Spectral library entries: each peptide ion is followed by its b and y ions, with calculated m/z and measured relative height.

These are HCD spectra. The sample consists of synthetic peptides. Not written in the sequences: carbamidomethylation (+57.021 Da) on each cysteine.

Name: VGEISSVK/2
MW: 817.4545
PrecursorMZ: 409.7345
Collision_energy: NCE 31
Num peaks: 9
147.113 12 y1
157.097 15 b2
246.181 5 y2
286.140 7 b3
333.213 6 y3
420.245 15 y4
533.329 22 y5
662.372 19 y6
719.393 100 y7

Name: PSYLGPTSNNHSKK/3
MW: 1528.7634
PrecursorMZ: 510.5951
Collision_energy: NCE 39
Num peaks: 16
147.113 62 y1
185.092 100 b2
275.208 20 y2
348.155 59 b3
362.240 33 y3
499.299 17 y4
506.762 69 y9++
518.261 31 b5
535.273 90 y10++
591.815 25 y11++
613.342 28 y5
727.385 25 y6
814.417 52 y7
915.464 41 y8
1012.517 20 y9
1069.538 73 y10

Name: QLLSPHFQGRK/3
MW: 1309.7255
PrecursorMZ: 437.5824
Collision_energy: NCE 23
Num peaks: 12
147.113 2 y1
242.150 7 b2
318.185 3 y5++
386.714 25 y6++
435.241 97 y7++
478.757 100 y8++
488.294 5 y4
535.299 94 y9++
582.817 5 b10++
591.841 8 y10++
635.362 11 y5
772.421 1 y6

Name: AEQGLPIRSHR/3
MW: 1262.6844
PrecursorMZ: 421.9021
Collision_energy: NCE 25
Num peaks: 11
175.119 4 y1
201.087 15 b2
278.159 1 y4++
329.146 2 b3
334.701 1 y5++
383.228 18 y6++
399.210 1 y3
439.770 3 y7++
468.280 48 y8++
532.310 100 y9++
596.831 9 y10++

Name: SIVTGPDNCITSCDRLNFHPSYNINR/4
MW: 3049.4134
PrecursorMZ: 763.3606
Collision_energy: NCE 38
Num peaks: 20
175.119 42 y1
201.123 100 b2
300.192 10 b3
401.239 5 b4
402.246 5 y3
432.222 16 y7++
500.752 4 y8++
516.289 5 y4
679.352 11 y5
765.900 20 y12++
766.384 38 y6
823.413 7 y13++
863.437 98 y7
903.429 7 y14++
946.945 15 y15++
997.469 43 y16++
1000.496 10 y8
1054.010 18 y17++
1134.026 8 y18++
1191.047 8 y19++